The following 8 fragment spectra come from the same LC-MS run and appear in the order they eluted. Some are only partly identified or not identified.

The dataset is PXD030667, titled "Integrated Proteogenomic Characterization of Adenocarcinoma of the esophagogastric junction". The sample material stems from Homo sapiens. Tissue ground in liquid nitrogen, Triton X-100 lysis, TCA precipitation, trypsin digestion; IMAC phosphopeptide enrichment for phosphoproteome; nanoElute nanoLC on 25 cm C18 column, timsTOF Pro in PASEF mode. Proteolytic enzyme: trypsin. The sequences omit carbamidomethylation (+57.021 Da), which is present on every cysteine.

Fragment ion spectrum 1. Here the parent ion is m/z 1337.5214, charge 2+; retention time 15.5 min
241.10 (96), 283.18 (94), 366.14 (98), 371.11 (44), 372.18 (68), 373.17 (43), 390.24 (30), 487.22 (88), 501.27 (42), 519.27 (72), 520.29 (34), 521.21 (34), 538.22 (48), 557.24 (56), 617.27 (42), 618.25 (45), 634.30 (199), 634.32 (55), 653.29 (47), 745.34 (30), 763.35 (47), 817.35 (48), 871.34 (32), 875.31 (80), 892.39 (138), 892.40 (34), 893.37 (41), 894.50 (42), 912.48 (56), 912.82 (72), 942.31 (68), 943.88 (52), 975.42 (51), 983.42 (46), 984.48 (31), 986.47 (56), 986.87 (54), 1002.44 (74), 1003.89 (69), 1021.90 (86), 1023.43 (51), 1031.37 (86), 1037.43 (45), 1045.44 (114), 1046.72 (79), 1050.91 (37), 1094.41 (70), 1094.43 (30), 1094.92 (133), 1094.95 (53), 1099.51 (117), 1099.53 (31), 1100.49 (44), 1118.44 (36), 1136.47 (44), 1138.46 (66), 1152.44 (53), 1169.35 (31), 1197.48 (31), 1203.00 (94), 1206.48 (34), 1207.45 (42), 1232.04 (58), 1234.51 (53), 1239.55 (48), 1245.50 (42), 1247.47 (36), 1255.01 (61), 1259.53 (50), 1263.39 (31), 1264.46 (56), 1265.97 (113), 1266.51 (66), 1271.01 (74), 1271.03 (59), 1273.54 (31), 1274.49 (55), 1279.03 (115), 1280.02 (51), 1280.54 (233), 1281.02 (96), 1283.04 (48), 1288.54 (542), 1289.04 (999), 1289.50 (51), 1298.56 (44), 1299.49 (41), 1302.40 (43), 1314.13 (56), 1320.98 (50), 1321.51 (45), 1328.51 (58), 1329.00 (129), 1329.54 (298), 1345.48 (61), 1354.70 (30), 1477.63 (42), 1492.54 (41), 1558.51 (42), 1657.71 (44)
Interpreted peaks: {"y3 +KDK": 390.24, "y4 +E": 519.27, "y5 +D": 634.30, "y6 +E": 763.35, "y7 +E": 892.39, "y9 +DE": 1136.47, "y17(2+)": 1050.91, "y18(2+) +S": 1094.43, "b4": 372.18, "b5 +D": 487.22, "b10": 984.48, "b11 +D": 1099.51, "b12 +T[Phospho]": 1280.54, "b22(2+)": 1264.46, "y4-18": 501.27, "y5-17": 617.27, "y6-18": 745.34, "y9-18": 1118.44, "y10-18": 1247.47, "y12-17": 1558.51, "y18-98(2+)": 1045.44, "y21-98(2+)": 1203.00, "b3-18": 241.10, "b7-18": 653.29, "parent-98(2+)": 1288.54, "parent-18(2+)": 1328.51, "parent-17(2+)": 1329.00, "int(PGK)": 283.18, "parent-98(2+) iso1": 1289.04}
Plausible peptides:
* NGSLDSPGKQDT[Phospho]EEDEEEDEKDK: 0.98

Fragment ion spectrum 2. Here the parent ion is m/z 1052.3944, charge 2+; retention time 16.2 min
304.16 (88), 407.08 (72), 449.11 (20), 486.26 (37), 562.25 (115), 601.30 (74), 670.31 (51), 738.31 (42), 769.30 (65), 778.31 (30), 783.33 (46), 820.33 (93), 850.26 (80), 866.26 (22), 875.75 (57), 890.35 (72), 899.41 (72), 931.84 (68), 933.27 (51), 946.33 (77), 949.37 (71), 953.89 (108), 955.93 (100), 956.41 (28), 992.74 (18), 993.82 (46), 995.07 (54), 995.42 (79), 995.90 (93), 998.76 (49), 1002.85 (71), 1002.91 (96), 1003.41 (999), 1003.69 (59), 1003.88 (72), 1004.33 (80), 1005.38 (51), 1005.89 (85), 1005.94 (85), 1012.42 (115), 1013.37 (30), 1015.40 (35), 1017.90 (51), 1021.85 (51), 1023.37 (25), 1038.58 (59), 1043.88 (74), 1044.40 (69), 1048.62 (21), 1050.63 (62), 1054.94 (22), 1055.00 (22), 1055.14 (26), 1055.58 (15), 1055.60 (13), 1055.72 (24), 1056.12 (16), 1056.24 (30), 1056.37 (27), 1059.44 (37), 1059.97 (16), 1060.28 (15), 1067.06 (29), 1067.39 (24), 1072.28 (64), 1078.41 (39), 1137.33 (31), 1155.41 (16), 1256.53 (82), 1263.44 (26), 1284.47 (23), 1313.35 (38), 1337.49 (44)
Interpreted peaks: {"y2 +ER": 304.16, "y4 +EE": 562.25, "y6 +EE": 820.33, "y7 +E": 949.37, "y8 +E": 1078.41, "b4": 486.26, "b5 +D": 601.30, "b9": 1155.41, "b10 +E": 1284.47, "b6-98": 670.31, "parent-98(2+)": 1003.41, "parent-17(2+)": 1043.88}
Plausible peptides:
* RVTEDS[Phospho]EEEEEEEEER: 0.99

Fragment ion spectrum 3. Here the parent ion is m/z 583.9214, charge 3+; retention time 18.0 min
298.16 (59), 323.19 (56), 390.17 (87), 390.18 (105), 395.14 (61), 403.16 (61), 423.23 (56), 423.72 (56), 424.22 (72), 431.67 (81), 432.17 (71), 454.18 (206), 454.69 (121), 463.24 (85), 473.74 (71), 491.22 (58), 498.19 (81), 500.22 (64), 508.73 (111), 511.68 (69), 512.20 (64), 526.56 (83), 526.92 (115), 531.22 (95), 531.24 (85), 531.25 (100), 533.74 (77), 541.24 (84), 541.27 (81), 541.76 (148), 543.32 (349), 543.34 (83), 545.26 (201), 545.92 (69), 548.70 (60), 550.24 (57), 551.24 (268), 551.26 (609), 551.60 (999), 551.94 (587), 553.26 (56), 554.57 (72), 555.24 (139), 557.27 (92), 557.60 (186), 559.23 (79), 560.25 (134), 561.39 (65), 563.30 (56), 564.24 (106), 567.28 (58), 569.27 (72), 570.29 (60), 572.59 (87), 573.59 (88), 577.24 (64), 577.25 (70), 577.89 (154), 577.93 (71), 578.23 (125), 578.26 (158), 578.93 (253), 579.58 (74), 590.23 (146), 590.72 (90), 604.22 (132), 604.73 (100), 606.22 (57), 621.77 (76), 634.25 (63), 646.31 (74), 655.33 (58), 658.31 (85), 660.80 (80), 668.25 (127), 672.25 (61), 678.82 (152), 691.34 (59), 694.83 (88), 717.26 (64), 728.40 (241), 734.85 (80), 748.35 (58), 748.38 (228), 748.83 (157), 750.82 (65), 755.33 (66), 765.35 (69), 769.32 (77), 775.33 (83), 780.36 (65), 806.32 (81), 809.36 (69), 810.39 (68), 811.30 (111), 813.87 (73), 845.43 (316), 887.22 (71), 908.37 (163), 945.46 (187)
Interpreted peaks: {"y5": 543.32, "y7 +GQ": 728.40, "y9 +GC": 945.46, "y10(2+) +H": 541.76, "y11(2+) +C": 621.77, "b3 +RGT[Phospho]": 395.14, "b5 +LC": 668.25, "b6(2+) +H": 403.16, "b7(2+) +G": 431.67, "b8(2+) +C": 511.68, "b10(2+) +GQ": 604.22, "y14-98(2+)": 748.35, "b10-98(2+)": 555.24, "b13-18(2+)": 750.82, "parent-98(3+)": 551.26, "parent-18(3+)": 577.93, "parent-17(3+)": 578.26, "parent-98(3+) iso1": 551.60}
Plausible peptides:
* RGT[Phospho]LCHGCGQPITGR: 0.99

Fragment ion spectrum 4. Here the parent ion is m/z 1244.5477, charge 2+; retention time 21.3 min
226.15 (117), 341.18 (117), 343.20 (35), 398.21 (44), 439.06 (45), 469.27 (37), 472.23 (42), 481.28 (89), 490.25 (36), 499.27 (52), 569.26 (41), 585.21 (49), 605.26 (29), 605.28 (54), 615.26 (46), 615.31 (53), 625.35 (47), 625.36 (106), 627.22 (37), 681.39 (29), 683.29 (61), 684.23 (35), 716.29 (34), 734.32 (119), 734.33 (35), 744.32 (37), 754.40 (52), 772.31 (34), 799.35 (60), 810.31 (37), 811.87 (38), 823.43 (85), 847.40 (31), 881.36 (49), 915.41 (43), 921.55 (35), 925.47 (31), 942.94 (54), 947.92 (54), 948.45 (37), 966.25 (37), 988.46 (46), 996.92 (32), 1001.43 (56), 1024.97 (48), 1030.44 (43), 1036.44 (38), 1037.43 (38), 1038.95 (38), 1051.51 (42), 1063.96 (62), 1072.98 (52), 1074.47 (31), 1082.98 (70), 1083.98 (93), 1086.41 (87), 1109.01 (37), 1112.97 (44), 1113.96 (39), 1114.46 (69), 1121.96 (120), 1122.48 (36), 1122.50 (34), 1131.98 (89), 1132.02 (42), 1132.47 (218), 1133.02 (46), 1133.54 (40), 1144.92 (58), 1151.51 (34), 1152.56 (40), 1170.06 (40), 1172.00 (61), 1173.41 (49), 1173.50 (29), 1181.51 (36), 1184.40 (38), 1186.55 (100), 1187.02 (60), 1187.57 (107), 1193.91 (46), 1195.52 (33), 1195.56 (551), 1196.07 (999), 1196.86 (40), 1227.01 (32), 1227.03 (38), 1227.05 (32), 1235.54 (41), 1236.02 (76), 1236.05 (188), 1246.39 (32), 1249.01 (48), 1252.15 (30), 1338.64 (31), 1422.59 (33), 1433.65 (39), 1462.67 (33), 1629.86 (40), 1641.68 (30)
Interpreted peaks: {"y4": 490.25, "y5 +D": 605.28, "y6 +E": 734.32, "y7 +I": 847.40, "y8 +T": 948.45, "y19(2+)": 1074.47, "y20(2+) +D": 1131.98, "b3 +KPD": 341.18, "b6 +GVK": 625.36, "b10": 1151.51, "b15": 1641.68, "b20(2+)": 1121.96, "y3-18": 343.20, "y4-18": 472.23, "y18-17(2+)": 1037.43, "y20-98(2+)": 1082.98, "b8-98": 823.43, "b20-98(2+)": 1072.98, "b21-98(2+)": 1122.50, "parent-98(2+)": 1195.56, "parent-18(2+)": 1235.54, "y20(2+) iso1": 1132.47, "parent-98(2+) iso1": 1196.07}
Plausible peptides:
* KPDGVKES[Phospho]TESSNTTIEDEDVK: 0.60
* KPDGVKESTES[Phospho]SNTTIEDEDVK: 0.15
* KPDGVKESTESS[Phospho]NTTIEDEDVK: 0.10
* KPDGVKEST[Phospho]ESSNTTIEDEDVK: 0.10

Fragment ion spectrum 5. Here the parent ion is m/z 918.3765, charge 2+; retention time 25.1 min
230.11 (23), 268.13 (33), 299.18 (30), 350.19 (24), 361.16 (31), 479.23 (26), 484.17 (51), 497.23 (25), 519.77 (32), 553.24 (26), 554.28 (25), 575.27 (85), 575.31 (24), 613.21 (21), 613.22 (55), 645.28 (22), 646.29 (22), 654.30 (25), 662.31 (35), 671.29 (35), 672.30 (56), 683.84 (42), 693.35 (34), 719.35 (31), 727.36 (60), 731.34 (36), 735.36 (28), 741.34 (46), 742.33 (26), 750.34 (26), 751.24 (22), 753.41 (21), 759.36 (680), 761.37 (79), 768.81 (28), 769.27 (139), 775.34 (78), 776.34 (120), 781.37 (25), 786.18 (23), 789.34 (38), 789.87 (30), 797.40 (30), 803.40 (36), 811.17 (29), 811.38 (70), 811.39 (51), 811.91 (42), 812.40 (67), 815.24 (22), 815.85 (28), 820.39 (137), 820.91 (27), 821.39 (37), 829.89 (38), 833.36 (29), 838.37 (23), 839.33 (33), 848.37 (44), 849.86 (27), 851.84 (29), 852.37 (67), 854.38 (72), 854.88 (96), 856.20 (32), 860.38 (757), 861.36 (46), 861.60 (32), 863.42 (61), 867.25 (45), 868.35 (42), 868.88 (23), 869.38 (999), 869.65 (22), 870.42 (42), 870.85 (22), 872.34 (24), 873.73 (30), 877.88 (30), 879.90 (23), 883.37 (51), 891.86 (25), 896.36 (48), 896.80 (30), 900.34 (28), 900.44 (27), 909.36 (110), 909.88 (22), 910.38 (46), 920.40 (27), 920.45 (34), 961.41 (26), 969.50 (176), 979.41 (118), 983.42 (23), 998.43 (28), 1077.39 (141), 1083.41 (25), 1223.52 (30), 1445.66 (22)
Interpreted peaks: {"y5": 575.27, "y6 +S": 662.31, "y7 +P": 759.36, "y9 +PI": 969.50, "y11 +SS[Phospho]": 1223.52, "b4": 484.17, "b5 +E": 613.22, "b7 +SS[Phospho]": 867.25, "b9 +PI": 1077.39, "y6-17": 645.28, "y7-18": 741.34, "y7-17": 742.33, "y10-98(2+)": 519.77, "y14-98(2+)": 775.34, "b7-98": 769.27, "b9-98": 979.41, "parent-98(2+)": 869.38, "parent-18(2+)": 909.36}
Plausible peptides:
* TSS[Phospho]KESS[Phospho]PIPSPTSDR: 0.35
* T[Phospho]SSKESS[Phospho]PIPSPTSDR: 0.20
* TS[Phospho]SKESS[Phospho]PIPSPTSDR: 0.20
* TSS[Phospho]KES[Phospho]SPIPSPTSDR: 0.10

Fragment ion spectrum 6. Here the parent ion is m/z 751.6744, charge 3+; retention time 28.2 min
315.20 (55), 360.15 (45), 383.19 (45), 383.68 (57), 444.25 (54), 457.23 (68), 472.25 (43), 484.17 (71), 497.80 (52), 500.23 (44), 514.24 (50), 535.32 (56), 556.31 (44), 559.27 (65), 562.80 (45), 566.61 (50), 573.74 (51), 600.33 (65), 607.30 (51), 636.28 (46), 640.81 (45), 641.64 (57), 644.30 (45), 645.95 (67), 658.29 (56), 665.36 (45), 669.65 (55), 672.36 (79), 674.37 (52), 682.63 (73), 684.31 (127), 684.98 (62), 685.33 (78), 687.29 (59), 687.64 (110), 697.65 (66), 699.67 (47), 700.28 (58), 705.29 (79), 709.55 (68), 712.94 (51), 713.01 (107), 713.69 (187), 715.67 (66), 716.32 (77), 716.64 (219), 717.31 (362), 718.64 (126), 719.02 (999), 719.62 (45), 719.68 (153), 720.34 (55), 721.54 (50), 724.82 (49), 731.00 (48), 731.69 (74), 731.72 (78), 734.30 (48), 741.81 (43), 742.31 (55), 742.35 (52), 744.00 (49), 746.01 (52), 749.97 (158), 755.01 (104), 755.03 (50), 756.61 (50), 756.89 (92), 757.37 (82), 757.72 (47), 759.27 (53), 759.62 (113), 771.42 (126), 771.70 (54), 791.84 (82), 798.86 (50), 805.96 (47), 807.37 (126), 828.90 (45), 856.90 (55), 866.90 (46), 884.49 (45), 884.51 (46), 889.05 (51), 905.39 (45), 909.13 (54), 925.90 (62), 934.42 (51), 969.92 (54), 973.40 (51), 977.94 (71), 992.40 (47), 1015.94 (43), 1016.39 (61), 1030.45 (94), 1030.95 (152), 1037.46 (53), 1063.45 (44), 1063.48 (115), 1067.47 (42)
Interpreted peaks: {"y3 +PAK": 315.20, "y4 +E": 444.25, "y5 +D": 559.27, "y6 +I": 672.36, "y7 +V": 771.42, "y8 +L": 884.51, "y10(2+) +GK": 535.32, "b7": 644.30, "b14(2+)": 741.81, "b17(2+) +VID": 905.39, "b18(2+) +E": 969.92, "y9-18(2+)": 497.80, "b13-98(2+)": 636.28, "b15-98(2+)": 742.35, "parent-98(3+)": 719.02, "parent-17(3+)": 746.01, "int(VIDE)": 457.23, "b14(2+) iso1": 742.31}
Plausible peptides:
* KGNAEGSS[Phospho]DEEGKLVIDEPAK: 0.80
* KGNAEGS[Phospho]SDEEGKLVIDEPAK: 0.10

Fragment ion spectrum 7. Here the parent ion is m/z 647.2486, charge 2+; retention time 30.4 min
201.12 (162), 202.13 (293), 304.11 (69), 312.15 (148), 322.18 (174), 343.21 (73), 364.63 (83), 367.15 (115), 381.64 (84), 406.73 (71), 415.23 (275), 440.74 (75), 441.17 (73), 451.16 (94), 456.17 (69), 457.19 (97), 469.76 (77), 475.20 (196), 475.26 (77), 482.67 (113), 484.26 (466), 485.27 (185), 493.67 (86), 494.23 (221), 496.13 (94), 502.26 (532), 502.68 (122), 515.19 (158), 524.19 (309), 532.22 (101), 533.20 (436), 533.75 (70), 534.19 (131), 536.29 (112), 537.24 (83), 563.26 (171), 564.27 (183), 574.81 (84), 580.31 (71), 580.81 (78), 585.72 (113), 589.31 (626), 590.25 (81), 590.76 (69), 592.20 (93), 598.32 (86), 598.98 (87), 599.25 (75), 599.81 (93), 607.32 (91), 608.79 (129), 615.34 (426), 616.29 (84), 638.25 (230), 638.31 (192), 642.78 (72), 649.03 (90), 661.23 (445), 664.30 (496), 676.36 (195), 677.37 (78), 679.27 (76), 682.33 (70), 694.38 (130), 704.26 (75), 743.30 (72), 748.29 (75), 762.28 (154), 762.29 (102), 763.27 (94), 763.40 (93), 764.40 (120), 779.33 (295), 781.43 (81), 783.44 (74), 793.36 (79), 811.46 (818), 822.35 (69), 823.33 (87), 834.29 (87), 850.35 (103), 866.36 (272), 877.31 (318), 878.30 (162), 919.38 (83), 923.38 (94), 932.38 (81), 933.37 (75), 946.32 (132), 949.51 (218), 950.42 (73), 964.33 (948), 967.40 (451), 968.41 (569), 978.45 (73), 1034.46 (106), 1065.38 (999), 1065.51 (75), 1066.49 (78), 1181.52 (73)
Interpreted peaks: {"y2 +FR": 322.18, "y4 +GD": 494.23, "y5 +S[Phospho]": 661.23, "y6 +T": 762.28, "y6(2+)": 381.64, "y7 +D": 877.31, "y8 +S": 964.33, "y8(2+)": 482.67, "y9 +T": 1065.38, "y9(2+)": 533.20, "b5": 532.22, "y5-98": 563.26, "y6-98": 664.30, "y7-98": 779.33, "y8-98": 866.36, "y8-18": 946.32, "y9-98": 967.40, "y9-18(2+)": 524.19, "b3-18": 312.15, "a2": 201.12, "parent-18(2+)": 638.25, "int(TSD)": 304.11}
Plausible peptides:
* DITSDTS[Phospho]GDFR: 0.99

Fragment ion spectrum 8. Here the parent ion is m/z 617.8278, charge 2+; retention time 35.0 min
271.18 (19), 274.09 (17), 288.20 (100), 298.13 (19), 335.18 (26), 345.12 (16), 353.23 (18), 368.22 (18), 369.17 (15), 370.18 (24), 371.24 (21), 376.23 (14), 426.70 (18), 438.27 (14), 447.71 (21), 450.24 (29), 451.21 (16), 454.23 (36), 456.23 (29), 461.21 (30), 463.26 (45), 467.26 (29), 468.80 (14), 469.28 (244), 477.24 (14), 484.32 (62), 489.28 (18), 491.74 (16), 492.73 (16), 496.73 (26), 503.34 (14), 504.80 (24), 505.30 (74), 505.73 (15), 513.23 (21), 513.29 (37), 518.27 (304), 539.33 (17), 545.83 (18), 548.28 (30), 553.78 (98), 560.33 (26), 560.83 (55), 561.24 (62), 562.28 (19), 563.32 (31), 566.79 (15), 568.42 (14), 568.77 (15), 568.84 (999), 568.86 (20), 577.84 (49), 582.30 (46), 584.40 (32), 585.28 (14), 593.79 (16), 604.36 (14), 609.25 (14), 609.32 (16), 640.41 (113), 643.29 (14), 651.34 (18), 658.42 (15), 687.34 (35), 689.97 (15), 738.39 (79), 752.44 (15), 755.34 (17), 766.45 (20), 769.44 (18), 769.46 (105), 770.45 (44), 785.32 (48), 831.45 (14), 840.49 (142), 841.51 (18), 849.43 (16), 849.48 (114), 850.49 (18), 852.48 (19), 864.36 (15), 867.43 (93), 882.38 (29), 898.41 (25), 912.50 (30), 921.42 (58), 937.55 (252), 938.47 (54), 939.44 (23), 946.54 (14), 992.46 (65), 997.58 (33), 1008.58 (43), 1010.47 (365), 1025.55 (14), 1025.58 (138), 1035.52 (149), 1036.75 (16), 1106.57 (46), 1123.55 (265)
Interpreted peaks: {"y2 +LR": 288.20, "y4 +LT[Phospho]": 582.30, "y6 +GV": 738.39, "y7 +E": 867.43, "y8 +A": 938.47, "y9 +P": 1035.52, "y9(2+)": 518.27, "y10 +A": 1106.57, "y10(2+)": 553.78, "b8": 766.45, "y2-17": 271.18, "y3-98": 371.24, "y3-18": 451.21, "y4-98": 484.32, "y6-98": 640.41, "y7-98": 769.46, "y7-18": 849.43, "y8-98": 840.49, "y9-98": 937.55, "y9-98(2+)": 469.28, "y10-98": 1008.58, "y10-98(2+)": 504.80, "b9-98": 849.48, "parent-98(2+)": 568.84, "parent-17(2+)": 609.32, "int(PAEGV)": 454.23}
Plausible peptides:
* KAPAEGVLT[Phospho]LR: 0.99